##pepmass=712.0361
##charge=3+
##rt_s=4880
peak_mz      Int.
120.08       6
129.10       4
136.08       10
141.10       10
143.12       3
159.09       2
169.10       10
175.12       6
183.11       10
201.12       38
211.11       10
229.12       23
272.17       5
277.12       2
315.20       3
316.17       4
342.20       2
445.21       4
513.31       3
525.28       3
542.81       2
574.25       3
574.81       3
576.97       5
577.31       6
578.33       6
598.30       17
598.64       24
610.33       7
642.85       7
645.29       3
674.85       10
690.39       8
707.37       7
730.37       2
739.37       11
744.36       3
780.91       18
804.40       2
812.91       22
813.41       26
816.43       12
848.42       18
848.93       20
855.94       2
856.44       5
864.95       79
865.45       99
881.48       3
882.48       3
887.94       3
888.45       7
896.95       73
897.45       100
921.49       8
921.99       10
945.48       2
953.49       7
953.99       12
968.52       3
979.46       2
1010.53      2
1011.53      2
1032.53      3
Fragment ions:
120.08	imm. F
141.10	int(PA-CO)
169.10	int(PA)
175.12	y1
201.12	a2
211.11	b2-H2O
229.12	b2
277.12	int(FE)
316.17	int(PAF)
342.20	b3
445.21	int(PAFE)
525.28	y10(2+)
542.81	y11-CH4SO(2+)
574.25	int(PAFEE)
574.81	y11(2+)
578.33	y12-CH4SO(2+)
598.30	y17(3+)
598.64	y17(3+) iso1
610.33	y12(2+)
642.85	y13-CH4SO(2+)
645.29	int(PAFEEA)
674.85	y13(2+)
707.37	y14-CH4SO(2+)
730.37	y14-H2O(2+)
739.37	y14(2+)
780.91	y15-CH4SO(2+)
804.40	y15-NH3(2+)
812.91	y15(2+)
813.41	y15(2+) iso1
816.43	y16-CH4SO(2+)
848.42	y16(2+)
848.93	y16(2+) iso1
864.95	y17-CH4SO(2+)
865.45	y17-CH4SO(2+) iso1
887.94	y17-H2O(2+)
888.45	y17-NH3(2+)
896.95	y17(2+)
897.45	y17(2+) iso1
921.49	y18-CH4SO(2+)
921.99	y18-CH4SO(2+) iso1
945.48	y9-NH3
953.49	y18(2+)
953.99	y18(2+) iso1
1032.53	y10-NH3
Proposed sequence: EVIPAFEEAVSGM(+15.99)SLGGIRR
Confidence: 99%
Lower-ranked matches: nothing close
PTMs: oxidation on M13
Calculated monoisotopic mass: 2133.0888 Da
Share of listed intensity explained: 90%
Bonds covered: 10 of 19
Source protein: peptidylprolyl isomerase (KIW84_036278, A0A9D4Y465)
Protein's organism: Pisum sativum
Order taken from the database: E1-V2, S11-R19

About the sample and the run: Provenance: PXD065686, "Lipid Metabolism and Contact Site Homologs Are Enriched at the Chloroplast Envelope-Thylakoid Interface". In terms of species, the sample is from Lathyrus oleraceus. The sample: material: chloroplast membrane fraction; extract: sucrose gradient membrane fraction, in-gel tryptic digest. Enzyme: trypsin. Instrument | Orbitrap Eclipse.